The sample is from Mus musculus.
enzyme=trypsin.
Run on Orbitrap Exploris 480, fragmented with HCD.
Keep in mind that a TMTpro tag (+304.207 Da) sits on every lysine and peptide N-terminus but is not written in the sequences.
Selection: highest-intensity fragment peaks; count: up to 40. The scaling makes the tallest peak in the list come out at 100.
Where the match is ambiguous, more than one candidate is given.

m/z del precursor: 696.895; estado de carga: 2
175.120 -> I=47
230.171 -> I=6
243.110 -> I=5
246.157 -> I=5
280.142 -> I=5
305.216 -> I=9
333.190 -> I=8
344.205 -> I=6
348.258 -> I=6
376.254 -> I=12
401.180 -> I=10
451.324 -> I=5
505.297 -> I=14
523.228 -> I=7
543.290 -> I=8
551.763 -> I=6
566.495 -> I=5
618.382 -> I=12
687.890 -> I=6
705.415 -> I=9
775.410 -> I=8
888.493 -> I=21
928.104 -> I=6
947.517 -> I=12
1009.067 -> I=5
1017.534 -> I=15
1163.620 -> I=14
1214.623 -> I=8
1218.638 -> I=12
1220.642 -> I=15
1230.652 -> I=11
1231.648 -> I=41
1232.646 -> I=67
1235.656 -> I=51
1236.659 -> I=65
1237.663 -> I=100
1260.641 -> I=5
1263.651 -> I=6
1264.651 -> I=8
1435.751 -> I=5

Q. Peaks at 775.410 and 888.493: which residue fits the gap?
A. The distance between the peaks is 113.083, which fits the residue mass of leucine or isoleucine (L/I), 113.084.

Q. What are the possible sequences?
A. AELSQNISAR
Estimated probability: 99%
Other possibilities: nothing close

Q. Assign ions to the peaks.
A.
175.120	y1
888.493	y8
1017.534	y9
505.297	b2
376.254	b1
947.517	b6
618.382	b3
705.415	b4
305.216	tag ion
333.190	y3
543.290	y5-NH3
775.410	y7
348.258	a1
687.890	p-H2O++
246.157	y2

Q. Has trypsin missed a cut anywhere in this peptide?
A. No, none.